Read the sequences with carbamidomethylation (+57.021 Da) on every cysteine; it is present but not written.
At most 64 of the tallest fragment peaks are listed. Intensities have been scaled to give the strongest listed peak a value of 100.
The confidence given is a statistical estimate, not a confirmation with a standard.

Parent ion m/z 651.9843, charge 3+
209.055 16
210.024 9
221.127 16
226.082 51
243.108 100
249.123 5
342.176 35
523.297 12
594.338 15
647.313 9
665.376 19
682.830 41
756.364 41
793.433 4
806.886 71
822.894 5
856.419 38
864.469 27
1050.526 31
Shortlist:
  NQVTFANEGEAQAAGYRK 0.99
PTMs: none
Elemental formula: C83H128N26O29
Calculated monoisotopic mass: 1952.9341 Da
Share of listed intensity explained: 94%
Bond coverage: 11 of 17
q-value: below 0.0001
Source protein: Endonuclease I (endA, Q88HI2)
Protein positions: 299-316
Organism: Pseudomonas putida
Precursor neutral mass: 1952.931 Da
Assigned peaks: int(TF-CO) at 221.13, b2-NH3 at 226.08, b2 at 243.11, int(TF) at 249.12, b3 at 342.18, y4 at 523.30, y5 at 594.34, y12^2+ at 647.31, y6 at 665.38, y13^2+ at 682.83, y14^2+ at 756.36, y7 at 793.43, y15^2+ at 806.89, y16^2+ at 856.42, y8 at 864.47, y10 at 1050.53

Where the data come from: Source organism: Pseudomonas putida KT2440. Sample details: strain: PaW85 (KT2440 isogenic); material: whole cells; genotype: wild type; medium: M9 glucose + casamino acids; time: mid-log phase. Proteolysis was carried out with trypsin. The instrument in this experiment was LTQ Orbitrap XL.